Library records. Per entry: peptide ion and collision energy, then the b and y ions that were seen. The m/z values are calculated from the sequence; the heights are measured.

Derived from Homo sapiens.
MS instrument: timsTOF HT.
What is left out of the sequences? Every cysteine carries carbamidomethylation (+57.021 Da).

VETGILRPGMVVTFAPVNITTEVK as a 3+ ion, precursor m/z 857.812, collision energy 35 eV
<peaks>
500.787   999 "y9 2+"
980.040   845 "y18 2+"
677.382   733 "b13 2+"
903.515   672 "y8"
577.324   598 "b11 2+"
750.916   560 "b14 2+"
577.319   556 "y5"
786.434   471 "b15 2+"
527.789   420 "b10 2+"
330.166   397 "b3"
709.898   388 "y13 2+"
626.858   360 "b12 2+"
804.446   350 "y7"
690.403   331 "y6"
1172.159   294 "y22 2+"
769.457   290 "b7"
1571.861   271 "b15"
1036.582   266 "y19 2+"
500.271   261 "b5"
1054.571   257 "b10"
1000.567   243 "y9"
1319.721   201 "y12"
1353.756   201 "b13"
1218.673   191 "y11"
941.516   187 "b18 2+"
1153.640   182 "b11"
923.531   163 "b9"
1071.604   154 "y10"
1252.708   145 "b12"
</peaks>

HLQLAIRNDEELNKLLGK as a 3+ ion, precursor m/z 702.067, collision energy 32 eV
<peaks>
927.526   999 "y16 2+"
660.339   887 "b11 2+"
837.950   869 "b14 2+"
251.150   571 "b2"
430.302   502 "y4"
806.954   440 "y14 2+"
863.497   410 "y15 2+"
984.068   360 "y17 2+"
714.894   323 "y12 2+"
1043.609   298 "y9"
558.397   192 "y5"
</peaks>

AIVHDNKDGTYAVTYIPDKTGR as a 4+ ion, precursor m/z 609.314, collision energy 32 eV
<peaks>
337.185   999 "y6 2+"
692.846   975 "b13 2+"
743.370   969 "b14 2+"
673.363   774 "y6"
576.310   737 "y5"
333.188   591 "y3"
828.915   573 "y15 2+"
610.835   457 "y11 2+"
1050.558   360 "y9"
461.283   280 "y4"
949.510   225 "y8"
</peaks>

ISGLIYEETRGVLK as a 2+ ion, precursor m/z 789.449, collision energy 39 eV
<peaks>
1094.584   999 "y9"
673.436   937 "y6"
776.419   749 "b7"
1207.668   744 "y10"
1464.806   663 "y13"
802.478   643 "y7"
260.197   562 "y2"
931.521   523 "y8"
258.145   485 "b3"
416.287   485 "y4"
371.229   480 "b4"
484.313   432 "b5"
1318.700   370 "b12"
1320.752   250 "y11"
647.376   178 "b6"
1431.784   173 "b13"
</peaks>

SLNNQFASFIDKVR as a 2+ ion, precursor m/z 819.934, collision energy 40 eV
<peaks>
1082.599   999 "y9"
517.309   874 "y4"
402.282   522 "y3"
630.393   512 "y5"
315.166   492 "b3"
935.531   482 "y8"
1210.658   452 "y10"
557.268   442 "b5"
1438.744   361 "y12"
1009.474   351 "b9"
704.336   336 "b6"
777.462   311 "y6"
1324.701   296 "y11"
429.209   286 "b4"
274.187   196 "y2"
864.494   176 "y7"
</peaks>

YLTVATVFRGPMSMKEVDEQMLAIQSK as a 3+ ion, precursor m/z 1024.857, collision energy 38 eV
<peaks>
378.202   999 "b3"
1348.184   991 "y24 2+"
277.155   982 "b2"
712.374   940 "b13 2+"
475.287   847 "y4"
548.308   584 "b5"
631.326   542 "y11 2+"
1398.708   525 "y25 2+"
1263.132   508 "y22 2+"
1212.608   466 "y21 2+"
649.356   415 "b6"
1264.123   296 "b22 2+"
</peaks>

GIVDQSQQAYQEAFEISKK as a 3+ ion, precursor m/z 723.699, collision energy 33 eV
<peaks>
950.458   999 "y16 2+"
385.208   529 "b4"
270.181   509 "b3"
621.822   494 "y10 2+"
657.340   474 "y11 2+"
785.399   466 "y13 2+"
892.944   466 "y15 2+"
721.370   358 "y12 2+"
475.324   346 "y4"
513.267   346 "b5"
476.261   338 "y8 2+"
999.992   338 "y17 2+"
828.915   283 "y14 2+"
822.472   271 "y7"
600.299   259 "b6"
751.435   259 "y6"
951.515   199 "y8"
927.453   191 "b9"
856.416   139 "b8"
1079.573   139 "y9"
</peaks>

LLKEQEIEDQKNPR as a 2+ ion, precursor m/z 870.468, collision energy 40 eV
<peaks>
757.395   999 "y6"
1128.564   544 "y9"
386.215   459 "y3"
999.522   454 "y8"
1354.721   403 "b11"
642.368   377 "y5"
514.310   257 "y4"
886.438   189 "y7"
</peaks>